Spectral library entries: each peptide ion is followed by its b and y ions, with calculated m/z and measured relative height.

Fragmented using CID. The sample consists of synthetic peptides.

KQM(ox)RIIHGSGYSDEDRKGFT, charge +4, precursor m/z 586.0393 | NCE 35
187.437 1 b4+++
203.455 1 y5+++
225.132 1 b5+++
226.629 1 y4++
257.161 2 b2+
262.827 1 b6+++
267.134 3 y2+
280.652 1 b4++
284.812 1 y7+++
304.679 44 y5++
308.513 1 b7+++
323.154 3 y8+++
324.155 1 y3+
327.520 1 b8+++
337.194 5 b5++
352.165 1 y9+++
356.531 2 b9+++
362.193 43 y6++
375.538 2 b10+++
393.736 11 b6++
404.196 3 b3+
406.519 3 y10+++
425.526 1 y11+++
426.714 62 y7++
452.250 5 y4+
454.537 7 y12+++
458.903 9 b12+++
462.266 31 b7++
484.228 9 y8++
490.777 7 b8++
497.245 12 b13+++
519.231 35 y14+++
527.744 14 y9++
534.293 15 b9++
540.260 27 b14+++
556.925 57 y15+++
560.297 6 b4+
562.803 11 b10++
594.620 3 y16+++
608.352 10 y5+
609.275 12 y10++
630.636 11 b16+++
637.786 10 y11++
644.335 13 b11++
646.654 10 y17+++
673.334 32 b17+++
673.381 32 b5+
681.302 20 y12++
687.851 16 b12++
692.341 23 b18+++
695.665 12 y18+++
709.813 72 y13++
723.378 13 y6+
741.364 81 b19+++
745.364 100 b13++
778.342 33 y14++
786.465 13 b6+
809.886 31 b14++
852.421 8 y7+
867.399 38 b15++
891.426 2 y16++
923.524 4 b7+
945.450 1 b16++
967.448 5 y8+
969.477 2 y17++
980.546 1 b8+
1009.497 1 b17++
1054.480 5 y9+
1067.578 1 b9+
1111.542 1 b19++
1217.543 1 y10+
1274.565 1 y11+
1361.597 1 y12+
1374.695 1 b12+
1418.618 1 y13+
1618.764 1 b14+

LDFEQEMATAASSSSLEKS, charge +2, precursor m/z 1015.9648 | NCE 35
363.187 4 y3+
376.187 2 b3+
448.222 1 y9++
476.271 6 y4+
483.741 2 y10++
505.229 3 b4+
534.264 3 y11++
563.304 10 y5+
633.288 9 b5+
635.303 3 y13++
650.336 13 y6+
737.368 26 y7+
762.330 17 b6+
824.400 66 y8+
828.375 8 y16++
893.371 34 b7+
895.437 100 y9+
901.909 17 y17++
959.423 44 y18++
963.443 82 b18++
964.408 28 b8+
966.474 55 y10+
1065.456 17 b9+
1067.521 54 y11+
1136.493 24 b10+
1138.559 45 y12+
1207.530 34 b11+
1269.599 33 y13+
1294.562 11 b12+
1381.594 4 b13+
1398.642 18 y14+
1468.626 4 b14+
1526.700 9 y15+
1555.658 1 b15+
1655.743 2 y16+
1668.742 3 b16+
1797.785 10 b17+
1802.811 1 y17+

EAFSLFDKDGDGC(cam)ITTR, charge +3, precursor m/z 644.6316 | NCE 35
201.087 2 b2+
245.653 1 y4++
276.167 5 y2+
325.668 4 y5++
348.155 2 b3+
354.179 7 y6++
377.214 36 y3+
411.692 2 y7++
435.187 1 b4+
440.203 2 y8++
490.298 32 y4+
497.717 2 y9++
527.248 1 b9++
548.271 8 b5+
555.759 8 b10++
561.764 4 y10++
613.272 9 b11++
619.278 28 y11++
650.329 5 y5+
692.812 100 y12++
695.340 3 b6+
707.350 13 y6+
721.798 4 b13++
749.354 19 y13++
778.340 6 b14++
792.870 24 y14++
810.367 5 b7+
822.377 3 y7+
828.864 3 b15++
866.404 25 y15++
879.388 3 b16++
879.399 3 y8+
994.426 1 y9+
1053.489 1 b9+
1110.510 1 b10+
1225.537 1 b11+
1282.559 1 b12+
1442.589 1 b13+
1656.721 1 b15+

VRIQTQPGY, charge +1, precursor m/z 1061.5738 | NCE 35
336.155 20 y3+
369.261 9 b3+
464.214 13 y4+
497.319 18 b4+
565.262 2 y5+
598.367 26 b5+
693.320 3 y6+
726.426 100 b6+
806.404 7 y7+
823.478 4 b7+
880.500 44 b8+
962.505 6 y8+

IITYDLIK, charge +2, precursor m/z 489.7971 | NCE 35
147.113 1 y1+
227.175 24 b2+
244.658 1 y4++
260.197 1 y2+
326.189 1 y5++
328.223 3 b3+
373.281 1 y3+
376.713 1 y6++
433.255 1 y7++
606.313 1 b5+
651.371 4 y5+
719.397 1 b6+
752.419 100 y6+
832.482 1 b7+
865.503 3 y7+

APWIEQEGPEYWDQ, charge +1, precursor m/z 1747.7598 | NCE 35
597.303 5 b5+
611.246 2 y4+
725.362 5 b6+
740.289 2 y5+
837.341 21 y6+
854.404 34 b7+
894.363 33 y7+
911.426 18 b8+
1008.479 2 b9+
1023.405 13 y8+
1137.521 23 b10+
1151.464 16 y9+
1280.507 13 y10+
1300.584 52 b11+
1393.591 8 y11+
1486.664 59 b12+
1579.670 19 y12+
1601.691 100 b13+
1676.723 5 y13+

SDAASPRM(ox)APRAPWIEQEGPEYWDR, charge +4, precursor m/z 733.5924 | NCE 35
274.103 1 b3+
290.146 5 y2+
320.148 1 y4++
343.167 2 b7++
345.140 2 b4+
386.189 1 b11+++
432.173 3 b5+
433.196 35 y6++
442.219 5 b13+++
452.203 2 b9++
461.706 33 y7++
476.225 20 y3+
500.729 3 b10++
504.246 3 b14+++
526.228 6 y8++
529.225 2 b6+
541.940 5 b15+++
584.954 40 b16+++
590.257 22 y9++
614.299 6 b12++
627.641 31 b17+++
639.289 30 y4+
654.778 10 y10++
662.825 7 b13++
676.990 11 y16+++
685.326 10 b7+
700.669 9 y17+++
711.320 7 y11++
722.013 14 b20+++
749.681 2 y18+++
755.865 33 b14++
765.027 16 b21+++
768.331 8 y5+
801.715 11 y19+++
804.360 13 y12++
812.407 100 b15++
819.381 35 b22+++
832.362 4 b8+
834.066 4 y20+++
852.886 4 y13++
865.384 53 y6+
876.928 46 b16++
881.408 14 b23+++
888.405 2 y14++
903.399 3 b9+
910.435 10 y23+++
919.750 11 b24+++
922.405 75 y7+
940.957 16 b17++
948.777 2 y24+++
966.455 4 y15++
1000.452 5 b10+
1005.479 57 b18++
1014.982 2 y16++
1033.989 65 b19++
1050.500 3 y17++
1051.448 17 y8+
1082.516 1 b20++
1147.037 3 b21++
1156.553 1 b11+
1179.506 7 y9+
1227.590 1 b12+
1228.569 2 b22++
1250.595 1 y20++
1294.111 1 y21++
1308.549 2 y10+
1321.608 1 b23++
1324.643 1 b13+
1329.630 1 y22++
1421.633 1 y11+

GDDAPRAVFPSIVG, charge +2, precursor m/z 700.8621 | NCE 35
288.083 1 b3+
288.192 1 y3+
342.159 1 b7++
359.120 1 b4+
375.224 1 y4+
456.173 2 b5+
465.227 1 b9++
472.277 12 y5+
473.279 3 y9++
513.754 3 b10++
521.806 1 y10++
557.270 3 b11++
557.324 3 y11++
612.274 4 b6+
613.812 39 b12++
619.345 11 y6+
663.346 100 b13++
672.351 1 y13++
683.311 5 b7+
718.413 1 y7+
782.379 12 b8+
789.451 1 y8+
929.448 23 b9+
945.552 5 y9+
1026.500 1 b10+
1042.604 1 y10+
1113.532 2 b11+
1113.641 2 y11+
1226.616 7 b12+
1228.668 1 y12+

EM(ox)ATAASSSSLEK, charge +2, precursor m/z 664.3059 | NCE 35
276.155 4 y2+
277.085 5 b2+
325.671 1 y6++
348.122 3 b3+
369.187 1 y7++
389.239 4 y3+
440.225 1 y9++
449.170 2 b4+
476.271 15 y4+
490.748 1 y10++
520.207 4 b5+
526.267 3 y11++
563.304 18 y5+
591.244 6 b6+
599.785 4 y12++
650.336 35 y6+
678.276 1 b7+
737.368 97 y7+
765.308 1 b8+
808.405 100 y8+
852.340 1 b9+
879.442 58 y9+
939.372 1 b10+
980.490 24 y10+
1051.527 23 y11+
1052.456 10 b11+
1181.499 3 b12+
1198.562 1 y12+

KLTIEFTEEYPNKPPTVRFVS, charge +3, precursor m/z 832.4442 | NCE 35
242.186 1 b2+
293.184 1 b5++
304.182 1 y5++
343.234 1 b3+
352.187 1 y3+
403.232 3 y7++
417.242 1 b7++
451.758 13 y8++
456.318 3 b4+
508.288 3 y4+
515.806 3 y9++
546.285 2 b9++
572.827 2 y10++
585.361 3 b5+
607.356 2 y5+
621.354 15 y11++
627.816 1 b10++
676.343 2 b11++
702.885 42 y12++
708.404 4 y6+
732.429 6 b6+
733.364 3 b12++
767.407 11 y13++
797.412 22 b13++
805.457 40 y7+
882.452 11 y15++
894.464 1 b15++
902.509 100 y8+
955.986 23 y16++
962.519 7 b8+
994.522 2 b17++
1020.507 33 y17++
1030.604 5 y9+
1072.573 3 b18++
1077.049 12 y18++
1091.562 24 b9+
1127.573 66 y19++
1144.647 4 y10+
1184.115 24 y20++
1195.641 2 b20++
1241.700 9 y11+
1254.625 28 b10+
1351.678 1 b11+
1404.763 2 y12+
1465.721 4 b12+
1533.806 1 y13+
1593.816 2 b13+
1662.849 1 y14+
1787.921 1 b15+
1888.969 1 b16+